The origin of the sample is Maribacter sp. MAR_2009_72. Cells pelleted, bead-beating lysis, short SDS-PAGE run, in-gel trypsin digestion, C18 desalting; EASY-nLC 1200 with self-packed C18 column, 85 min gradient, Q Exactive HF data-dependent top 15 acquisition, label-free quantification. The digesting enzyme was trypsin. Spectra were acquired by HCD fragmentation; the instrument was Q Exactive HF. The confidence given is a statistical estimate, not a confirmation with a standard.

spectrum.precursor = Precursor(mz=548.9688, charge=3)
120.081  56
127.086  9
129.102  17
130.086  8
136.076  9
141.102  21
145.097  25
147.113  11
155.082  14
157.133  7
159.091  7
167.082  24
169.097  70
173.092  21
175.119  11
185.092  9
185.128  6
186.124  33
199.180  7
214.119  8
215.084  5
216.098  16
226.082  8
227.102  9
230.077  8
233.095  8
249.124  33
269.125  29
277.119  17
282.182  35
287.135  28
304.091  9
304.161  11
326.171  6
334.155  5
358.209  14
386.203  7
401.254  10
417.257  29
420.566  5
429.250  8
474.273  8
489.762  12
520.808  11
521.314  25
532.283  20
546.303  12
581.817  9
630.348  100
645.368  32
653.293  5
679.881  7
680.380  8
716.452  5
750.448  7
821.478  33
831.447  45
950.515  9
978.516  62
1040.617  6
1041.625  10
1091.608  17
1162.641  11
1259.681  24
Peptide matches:
#1 ATNVPAIFWLDKNR, probability 0.99
Mods: none; Elemental formula: C76H117N21O20; Precursor mass error: +3.8 ppm; Matched intensity: 70%; Bonds covered: 11 of 13; Order not shown by the fragments: A1-T2, K12-N13
Explained peaks: {"120.081": "immonium F", "141.102": "int(PA-CO)", "145.097": "a2", "155.082": "b2-H2O", "157.133": "int(AI-CO)", "159.091": "immonium W", "169.097": "int(PA)", "173.092": "b2", "175.119": "y1", "185.128": "int(AI)", "186.124": "int(NV-CO)", "214.119": "int(NV)", "216.098": "int(TN)", "269.125": "b3-H2O", "282.182": "int(PAI)", "287.135": "b3", "334.155": "int(FW)", "358.209": "a4", "386.203": "b4", "417.257": "y3", "429.250": "int(PAIF)", "489.762": "y7++", "532.283": "y4", "546.303": "y8++", "581.817": "y9++", "630.348": "y10++", "645.368": "y5", "679.881": "y11++", "680.380": "y11++ 13C", "831.447": "y6", "978.516": "y7", "1091.608": "y8", "1162.641": "y9", "1259.681": "y10"}